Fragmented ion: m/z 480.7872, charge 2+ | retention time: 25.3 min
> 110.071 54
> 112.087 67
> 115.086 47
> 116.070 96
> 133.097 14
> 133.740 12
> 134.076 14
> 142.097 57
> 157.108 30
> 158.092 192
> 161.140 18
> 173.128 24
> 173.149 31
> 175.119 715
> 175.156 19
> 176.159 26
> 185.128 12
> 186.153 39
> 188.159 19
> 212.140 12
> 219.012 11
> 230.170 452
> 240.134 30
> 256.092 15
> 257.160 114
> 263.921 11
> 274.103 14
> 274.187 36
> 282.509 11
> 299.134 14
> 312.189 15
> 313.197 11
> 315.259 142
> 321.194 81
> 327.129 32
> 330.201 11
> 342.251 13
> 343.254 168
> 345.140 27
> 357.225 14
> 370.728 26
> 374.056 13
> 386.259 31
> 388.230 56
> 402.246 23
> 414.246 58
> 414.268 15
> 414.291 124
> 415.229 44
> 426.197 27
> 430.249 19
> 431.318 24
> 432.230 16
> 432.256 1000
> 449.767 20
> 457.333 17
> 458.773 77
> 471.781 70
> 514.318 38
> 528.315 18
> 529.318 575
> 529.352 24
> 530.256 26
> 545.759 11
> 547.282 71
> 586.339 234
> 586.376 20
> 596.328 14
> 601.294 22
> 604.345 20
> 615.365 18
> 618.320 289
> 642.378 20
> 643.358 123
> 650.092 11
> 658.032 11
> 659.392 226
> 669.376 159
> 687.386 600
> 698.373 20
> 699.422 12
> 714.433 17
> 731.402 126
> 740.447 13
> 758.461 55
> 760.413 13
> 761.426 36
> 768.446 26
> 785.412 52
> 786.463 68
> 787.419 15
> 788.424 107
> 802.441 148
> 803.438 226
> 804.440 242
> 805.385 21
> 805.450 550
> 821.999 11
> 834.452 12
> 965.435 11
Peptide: (+229.16)-IADGTVR - 99%
Error: -0.5 ppm
Explained intensity: 63%
Precursor neutral mass: 959.560 Da
Order not shown by the fragments: none
Interpreted peaks: imm(R-NH3) (112.087), y1-H2O (157.108), y1-NH3 (158.092), y1 (175.119), cleaved tag (230.170), int. DGT-H2O (256.092), y2-NH3 (257.160), int. DGT (274.103), y2 (274.187), a1 (315.259), b1 (343.254), int. ADGT (345.140), y3-H2O (357.225), y4-H2O (414.246), b2 (414.291), y4-NH3 (415.229), y4 (432.256), prec-H2O++ (471.781), b3 (529.318), y5-NH3 (530.256), y5 (547.282), b4 (586.339), y6-NH3 (601.294), y6 (618.320), a5 (659.392), b5-H2O (669.376), b5 (687.386), b6-H2O (768.446)
Likely interfering peptide: (+229.16)-GVQQVTGHGGLR [z=3] - b2 (386.259), y4 (402.246), b3 (514.318), y6 (596.328), b4 (642.378)

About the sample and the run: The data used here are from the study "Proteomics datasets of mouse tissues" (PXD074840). In terms of species, the sample is from Mus musculus. Sample details: strain: C57BL/6N; sex: male and female mixed in TMT set. Digested with trypsin. Instrument and fragmentation method: Orbitrap Exploris 240, HCD.